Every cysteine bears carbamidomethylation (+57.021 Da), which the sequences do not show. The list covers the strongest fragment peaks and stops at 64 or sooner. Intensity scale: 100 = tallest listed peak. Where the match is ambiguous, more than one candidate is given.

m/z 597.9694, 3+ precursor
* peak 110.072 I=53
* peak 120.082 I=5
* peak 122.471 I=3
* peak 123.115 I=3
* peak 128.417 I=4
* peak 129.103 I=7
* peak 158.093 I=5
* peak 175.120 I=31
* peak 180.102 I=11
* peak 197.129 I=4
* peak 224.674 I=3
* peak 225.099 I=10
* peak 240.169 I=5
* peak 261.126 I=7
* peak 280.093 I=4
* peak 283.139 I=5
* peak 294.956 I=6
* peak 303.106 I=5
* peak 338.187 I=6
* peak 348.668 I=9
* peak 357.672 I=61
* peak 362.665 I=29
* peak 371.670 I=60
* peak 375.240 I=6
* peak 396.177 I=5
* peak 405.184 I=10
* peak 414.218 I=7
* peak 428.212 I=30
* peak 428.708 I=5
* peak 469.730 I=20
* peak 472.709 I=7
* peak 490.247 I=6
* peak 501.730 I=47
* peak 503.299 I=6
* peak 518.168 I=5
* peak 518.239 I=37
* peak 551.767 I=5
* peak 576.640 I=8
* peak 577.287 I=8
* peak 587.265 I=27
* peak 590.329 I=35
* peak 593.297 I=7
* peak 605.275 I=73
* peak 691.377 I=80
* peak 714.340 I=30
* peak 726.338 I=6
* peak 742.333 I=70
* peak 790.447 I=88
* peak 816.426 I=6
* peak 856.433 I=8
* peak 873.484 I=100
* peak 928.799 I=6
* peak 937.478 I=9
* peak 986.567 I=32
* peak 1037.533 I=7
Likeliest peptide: RMTESHLM[+15.9949]VTSQSLR
Estimated confidence: almost certain, 99%
Mods: oxidation on M8
Formula: C72H126N24O25S2
Calculated mass: 1790.8767 Da
Protein's organism: Homo sapiens
Order taken from the database: R1-E4, S13-L14
What each peak is: 110.072 (Imm-H); 158.093 (y(1)-NH3); 175.120 (y(1)); 225.099 (internal SH); 261.126 (internal LM[+15.9949]); 362.665 (b(6)-H2O^2+); 371.670 (b(6)^2+); 375.240 (y(3)); 428.212 (b(7)^2+); 490.247 (a(4)); 501.730 (b(8)^2+); 503.299 (y(4)); 518.239 (b(4)); 576.640 (precursor-CH4SO^3+); 587.265 (b(5)-H2O); 590.329 (y(5)); 605.275 (b(5)); 691.377 (y(6)); 714.340 (a(6)); 742.333 (b(6)); 790.447 (y(7)); 873.484 (y(8)-CH4SO); 937.478 (y(8)); 986.567 (y(9)-CH4SO)

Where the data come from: The sample was prepared from Homo sapiens. How were the ions fragmented? By HCD.